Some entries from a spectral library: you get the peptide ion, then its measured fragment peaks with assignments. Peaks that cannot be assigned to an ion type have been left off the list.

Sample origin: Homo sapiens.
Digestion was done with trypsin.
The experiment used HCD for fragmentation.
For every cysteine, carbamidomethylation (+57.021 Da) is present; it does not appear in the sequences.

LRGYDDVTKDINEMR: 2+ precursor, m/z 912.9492
158.092 4 y1-NH3
175.119 39 y1
244.092 4 int. NE
253.165 39 b2-NH3
270.192 17 b2
289.133 6 y2-NH3
306.159 66 y2
310.187 5 b3-NH3
357.177 3 int. INE
435.201 5 y3
532.218 7 y4-NH3
549.244 10 y4
582.287 7 b10^2+
605.303 76 b5
662.328 100 y5
703.302 3 b6-NH3
720.330 77 b6
777.354 16 y6
819.399 8 b7
847.893 5 y14-NH3^2+
856.404 6 y14^2+
902.433 4 b8-H2O
903.942 22 precursor-H2O^2+
904.437 63 precursor-NH3^2+
920.444 8 b8
1006.497 15 y8
1048.542 9 b9
1105.565 45 y9
1145.561 4 b10-H2O
1146.549 4 b10-NH3
1163.567 45 b10
1203.569 6 y10-NH3
1220.592 43 y10
1318.594 3 y11-NH3
1335.616 7 y11
1390.700 3 b12
1491.743 5 a13
1519.736 18 b13
1537.685 3 y13-H2O
1538.688 4 y13-NH3
1555.704 20 y13
1622.781 3 a14
1650.785 5 b14
Probability correct: 0.99

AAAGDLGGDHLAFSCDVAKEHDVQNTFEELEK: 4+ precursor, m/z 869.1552
120.081 15 imm F
129.102 31 y1-H2O
130.086 12 y1-NH3
143.081 100 b2
147.113 22 y1
200.103 8 int. AAG
200.139 7 int. AK
214.118 17 b3
244.092 40 int. AGD
251.150 6 int. HL
253.093 9 int. DH
258.145 25 y2-H2O
271.140 6 b4
276.155 22 y2
315.130 14 int. AAGD
329.182 11 int. AKE
357.177 7 int. AGDL
363.096 8 int. SCD
367.136 13 int. GGDH
368.156 8 b5-H2O
386.167 14 b5
389.239 25 y3
480.220 22 int. HDVQ
518.282 21 y4
647.325 18 y5
744.853 8 y12^2+
745.354 9 y12^2+ isotope
794.396 16 y6
873.420 7 y14^2+
895.442 11 y7
958.476 9 y16^2+
992.453 11 y26^3+
1009.484 20 y8
1030.149 8 y27^3+
1087.496 11 y29^3+
1111.175 9 y30^3+
1111.509 25 y30^3+ isotope
1120.517 7 y9-NH3
1137.538 11 y9
1139.520 10 y19^2+
1213.052 10 y20^2+
1236.609 14 y10
1248.569 17 y21^2+
1305.110 7 y22^2+
1351.634 13 y11
1488.690 15 y12
1617.737 6 y13
Probability correct: 0.99

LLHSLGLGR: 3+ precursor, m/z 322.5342
110.071 32 imm H
143.118 19 int. LG-CO
158.092 14 y1-NH3
171.113 9 int. LG
173.115 6 y3^2+
175.119 23 y1
199.180 5 a2
215.113 15 y2-NH3
223.155 9 int. LH-CO
225.098 13 int. HS
232.140 96 y2
251.149 40 int. LH
284.196 10 int. LGL
320.170 8 int. LHS-H2O
338.181 11 int. LHS
345.221 25 y3
361.207 21 y7-H2O^2+
364.234 13 b3
370.213 26 y7^2+
385.218 8 y4-NH3
395.203 4 int. HSLG
402.245 100 y4
417.749 18 y8-H2O^2+
423.272 7 a4
426.757 13 y8^2+
433.254 7 b4-H2O
451.266 12 b4
498.305 6 y5-NH3
515.329 19 y5
584.348 6 y6-H2O
593.375 5 a6
602.361 59 y6
621.369 13 b6
Probability correct: 0.99